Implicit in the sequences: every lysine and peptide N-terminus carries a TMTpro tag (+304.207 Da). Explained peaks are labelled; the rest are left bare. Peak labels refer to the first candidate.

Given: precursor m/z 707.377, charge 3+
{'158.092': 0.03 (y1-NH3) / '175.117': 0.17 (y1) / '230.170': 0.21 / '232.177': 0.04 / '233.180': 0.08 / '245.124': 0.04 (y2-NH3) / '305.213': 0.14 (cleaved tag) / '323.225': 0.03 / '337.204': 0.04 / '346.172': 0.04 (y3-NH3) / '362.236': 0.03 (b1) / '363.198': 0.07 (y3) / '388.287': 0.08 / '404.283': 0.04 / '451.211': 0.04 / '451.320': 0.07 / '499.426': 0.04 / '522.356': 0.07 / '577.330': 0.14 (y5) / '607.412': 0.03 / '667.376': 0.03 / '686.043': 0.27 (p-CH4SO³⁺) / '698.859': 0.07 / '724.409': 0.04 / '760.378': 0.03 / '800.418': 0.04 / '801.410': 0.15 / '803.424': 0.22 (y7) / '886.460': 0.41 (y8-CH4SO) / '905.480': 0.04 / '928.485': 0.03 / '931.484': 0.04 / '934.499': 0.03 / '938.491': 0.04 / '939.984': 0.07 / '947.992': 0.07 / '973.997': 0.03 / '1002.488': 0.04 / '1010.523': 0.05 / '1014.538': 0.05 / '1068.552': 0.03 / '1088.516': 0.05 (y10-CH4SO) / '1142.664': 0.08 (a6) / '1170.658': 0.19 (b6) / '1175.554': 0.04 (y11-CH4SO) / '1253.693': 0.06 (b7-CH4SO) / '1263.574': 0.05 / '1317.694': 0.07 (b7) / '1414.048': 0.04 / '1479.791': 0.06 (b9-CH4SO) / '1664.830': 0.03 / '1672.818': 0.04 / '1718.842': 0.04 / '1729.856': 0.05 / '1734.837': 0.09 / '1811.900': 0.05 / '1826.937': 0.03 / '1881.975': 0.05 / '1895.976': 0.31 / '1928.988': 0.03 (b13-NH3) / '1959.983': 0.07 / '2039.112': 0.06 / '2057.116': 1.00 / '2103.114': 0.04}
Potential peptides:
1) GKSSSDM[Oxidation]PETITSR 90%
Modified residues: oxidation on M7; Molecular formula: C75[13C]14H152N20[15N]4O32S; Backbone bonds with an ion: 6 of 13; Neutral mass: 2119.109 Da

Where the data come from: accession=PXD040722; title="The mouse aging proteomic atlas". The analysed material came from Mus musculus. Recorded for this sample: strain: C57BL/6J; genotype: wild type; mixed in run: ages 6, 15, 24 and 30 months. Protease: trypsin. The spectra were recorded on Orbitrap Fusion Lumos.